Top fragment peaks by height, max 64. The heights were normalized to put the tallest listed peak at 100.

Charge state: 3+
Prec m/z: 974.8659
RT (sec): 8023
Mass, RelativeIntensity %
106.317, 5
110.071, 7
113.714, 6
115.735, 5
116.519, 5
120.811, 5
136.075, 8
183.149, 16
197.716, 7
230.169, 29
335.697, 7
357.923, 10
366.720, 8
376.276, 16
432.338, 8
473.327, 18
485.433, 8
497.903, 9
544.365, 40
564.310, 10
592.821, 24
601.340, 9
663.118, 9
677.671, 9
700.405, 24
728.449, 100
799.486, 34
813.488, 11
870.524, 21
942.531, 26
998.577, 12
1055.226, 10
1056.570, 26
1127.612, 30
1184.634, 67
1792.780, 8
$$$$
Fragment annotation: 376.276 is y1 +K[TMT6plex], 544.365 is y3 +PA, 728.449 is y5 +PS, 799.486 is y6 +A, 870.524 is y7 +A, 998.577 is y9 +GA, 564.310 is y10^2 +E, 592.821 is y11^2 +G, 601.340 is b3 +[TMT6plex]-EIE, 700.405 is b4 +V, 813.488 is b5 +L, 942.531 is b6 +E, 1056.570 is b7 +N, 1127.612 is b8 +A, 1184.634 is b9 +G, 230.169 is cleaved tag
Peptide matches:
  [TMT6plex]-EIEVLENAGPLTTAAGEGAAAPSPAK[TMT6plex] (high)
PTMs: a TMT 6/10/11-plex tag on the N-terminus and a TMT 6/10/11-plex tag on K26
Chemical formula: C122[13C]8H214N30[15N]2O43
Calculated mass: 2921.5752 Da
Mass error: +0.2 ppm
Intensity explained: 74%
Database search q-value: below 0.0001
Source protein: Paralemmin-1 (PALM, A0ABI8A3Z7)
Position in protein: 133-158
Protein's organism: Felis catus
Observed mass: 2921.576 Da
Order not fixed by the main ion series: E1-E3, P10-A15, G18-A19, P22-S23, P24-A25

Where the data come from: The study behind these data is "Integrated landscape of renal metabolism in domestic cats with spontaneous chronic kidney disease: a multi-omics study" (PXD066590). Species: Felis catus. Experimental condition: material: kidney cortex. Proteins were subjected to digestion with trypsin. Run on Orbitrap Fusion Lumos.